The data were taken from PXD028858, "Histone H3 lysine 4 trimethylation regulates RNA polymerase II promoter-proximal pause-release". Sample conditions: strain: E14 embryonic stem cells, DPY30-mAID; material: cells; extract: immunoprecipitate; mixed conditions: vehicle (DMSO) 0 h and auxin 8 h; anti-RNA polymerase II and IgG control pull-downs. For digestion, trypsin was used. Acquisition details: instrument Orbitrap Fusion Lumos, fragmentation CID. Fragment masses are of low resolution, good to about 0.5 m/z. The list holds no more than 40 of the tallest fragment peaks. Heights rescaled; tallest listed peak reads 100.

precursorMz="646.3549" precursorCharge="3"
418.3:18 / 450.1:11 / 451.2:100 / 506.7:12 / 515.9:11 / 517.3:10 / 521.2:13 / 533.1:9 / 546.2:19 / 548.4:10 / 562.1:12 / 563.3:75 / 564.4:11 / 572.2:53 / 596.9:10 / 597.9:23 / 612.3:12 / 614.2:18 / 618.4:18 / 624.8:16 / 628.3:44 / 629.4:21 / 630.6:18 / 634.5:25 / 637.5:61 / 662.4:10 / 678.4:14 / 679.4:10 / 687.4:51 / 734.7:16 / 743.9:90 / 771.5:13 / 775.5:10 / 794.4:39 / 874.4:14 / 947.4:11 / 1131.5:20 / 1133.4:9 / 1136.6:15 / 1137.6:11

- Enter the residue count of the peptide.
  Residues: 11.

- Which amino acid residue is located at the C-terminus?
  Lysine, written K.

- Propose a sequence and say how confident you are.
  [TMTpro]-SPYYNTIDDLK[TMTpro]
Estimated confidence: 0.99

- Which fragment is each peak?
  y1	451.2
b6-H2O++	506.7
b6++	515.9
y7++	562.1
b7-H2O++	563.3
b7++	572.2
y3-NH3	662.4
b9-H2O++	678.4
b9++	687.4
b10++	743.9
y4	794.4

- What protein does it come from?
  Keratin, type I cytoskeletal 9 (KRT9, P35527, Homo sapiens), residues 202 to 212.

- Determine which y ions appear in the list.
  y1, y4 and y7.

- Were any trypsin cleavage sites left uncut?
  Count: 0.

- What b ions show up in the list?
  b6, b7, b9 and b10.